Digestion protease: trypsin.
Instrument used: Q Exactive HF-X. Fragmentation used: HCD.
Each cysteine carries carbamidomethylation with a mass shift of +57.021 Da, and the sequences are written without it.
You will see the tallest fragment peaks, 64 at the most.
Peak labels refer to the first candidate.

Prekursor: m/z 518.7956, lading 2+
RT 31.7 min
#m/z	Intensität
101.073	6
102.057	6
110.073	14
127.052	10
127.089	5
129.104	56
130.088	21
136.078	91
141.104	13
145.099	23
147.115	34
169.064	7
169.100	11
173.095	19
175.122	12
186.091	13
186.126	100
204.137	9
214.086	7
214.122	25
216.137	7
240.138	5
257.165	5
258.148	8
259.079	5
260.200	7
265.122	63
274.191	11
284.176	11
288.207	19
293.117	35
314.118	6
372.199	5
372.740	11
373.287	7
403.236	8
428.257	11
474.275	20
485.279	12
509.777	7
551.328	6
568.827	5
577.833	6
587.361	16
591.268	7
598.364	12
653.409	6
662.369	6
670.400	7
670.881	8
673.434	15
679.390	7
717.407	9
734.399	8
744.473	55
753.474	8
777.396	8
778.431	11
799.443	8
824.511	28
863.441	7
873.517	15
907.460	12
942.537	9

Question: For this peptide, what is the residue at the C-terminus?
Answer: Lysine (K)

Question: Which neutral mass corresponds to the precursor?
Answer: 1035.577 Da, calculated as (m/z − 1.00728) × 2.

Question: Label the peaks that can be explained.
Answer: 147.12 (y1 +K); 260.20 (y2 +L); 373.29 (y3 +I); 673.43 (y6 +GKD); 744.47 (y7 +A); 372.74 (y7^2); 873.52 (y8 +E); 293.12 (b2 +YE); 777.40 (b7); 129.10 (y1-H2O); 130.09 (y1-NH3); 428.26 (y8-H2O^2); 265.12 (a2); 257.17 (AGK internal); 102.06 (E immonium); 136.08 (Y immonium)

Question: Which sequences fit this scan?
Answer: YEAGKDILK [firm, 99%]